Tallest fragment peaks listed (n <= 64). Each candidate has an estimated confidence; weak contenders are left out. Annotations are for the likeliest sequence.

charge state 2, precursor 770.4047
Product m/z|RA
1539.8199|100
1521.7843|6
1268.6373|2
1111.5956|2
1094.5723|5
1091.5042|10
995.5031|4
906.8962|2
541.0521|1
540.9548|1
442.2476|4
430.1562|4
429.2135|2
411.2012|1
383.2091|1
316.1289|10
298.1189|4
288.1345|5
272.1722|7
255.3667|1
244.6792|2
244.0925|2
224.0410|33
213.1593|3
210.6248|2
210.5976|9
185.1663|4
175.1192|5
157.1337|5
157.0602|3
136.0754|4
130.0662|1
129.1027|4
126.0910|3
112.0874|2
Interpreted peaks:
316.1289 b2
272.1722 y2
1094.5723 y9-17
288.1345 a2
175.1192 y1
995.5031 y8-17
298.1189 b2-18
442.2476 y7^2
429.2135 b3
112.0874 imm R-17
1111.5956 y9
1268.6373 b10
411.2012 b3-18
Putative peptide: EWIVENQVNRPR
Assignment confidence: 0.90
Also possible: nothing close
Calculated mass: 1538.7954 Da; Share of listed intensity explained: 21%; Protein match: Ketol-acid reductoisomerase (NADP(+)) (ilvC, P37253); Residues whose order the peaks leave open: E1-W2, V4-E5, N6-R10

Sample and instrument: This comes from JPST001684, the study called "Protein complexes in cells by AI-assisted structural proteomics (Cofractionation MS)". Organism(s): Bacillus subtilis subsp. subtilis str. 168. The sample: strain: 168. Proteolysis: trypsin. Spectra from Q Exactive.